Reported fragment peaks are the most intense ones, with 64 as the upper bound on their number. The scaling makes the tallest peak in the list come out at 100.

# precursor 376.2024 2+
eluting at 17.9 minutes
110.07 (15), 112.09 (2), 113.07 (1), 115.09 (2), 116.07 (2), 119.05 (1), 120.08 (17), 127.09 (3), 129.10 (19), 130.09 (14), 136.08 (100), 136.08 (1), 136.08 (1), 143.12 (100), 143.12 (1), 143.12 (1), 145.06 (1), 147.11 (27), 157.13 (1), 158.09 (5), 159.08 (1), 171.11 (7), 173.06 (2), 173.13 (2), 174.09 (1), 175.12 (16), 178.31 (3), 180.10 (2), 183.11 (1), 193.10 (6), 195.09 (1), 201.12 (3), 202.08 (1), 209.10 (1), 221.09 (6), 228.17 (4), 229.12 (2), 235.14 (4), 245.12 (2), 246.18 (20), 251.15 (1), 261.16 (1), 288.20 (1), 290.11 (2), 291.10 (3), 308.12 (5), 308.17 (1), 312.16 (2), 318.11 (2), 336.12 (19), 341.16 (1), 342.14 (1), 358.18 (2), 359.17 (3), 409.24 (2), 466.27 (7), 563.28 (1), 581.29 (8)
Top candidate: GLDGYVK
Confidence in the match: 98%
Lower-ranked matches: none close
Formula: C34H54N8O11; Calculated mass: 750.3912 Da; Share of listed intensity explained: 75%; Cleavages seen: 5 of 6; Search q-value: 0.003; Measured neutral mass: 750.390 Da
Assignments: 129.10 is y1-H2O+, 130.09 is y1-NH3+, 136.08 is immonium Y, 143.12 is a2+, 145.06 is DG-CO internal, 147.11 is y1+, 171.11 is b2+, 173.06 is DG internal, 193.10 is GY-CO internal, 201.12 is LD-CO internal, 221.09 is GY internal, 228.17 is y2-H2O+, 229.12 is LD internal, 246.18 is y2+, 336.12 is DGY internal, 409.24 is y3+, 466.27 is y4+, 563.28 is y5-H2O+, 581.29 is y5+

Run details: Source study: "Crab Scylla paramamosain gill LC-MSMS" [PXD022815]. The sample was prepared from Scylla paramamosain. The protease here was trypsin. Tandem mass spectra were obtained on Orbitrap Fusion Lumos by means of HCD fragmentation.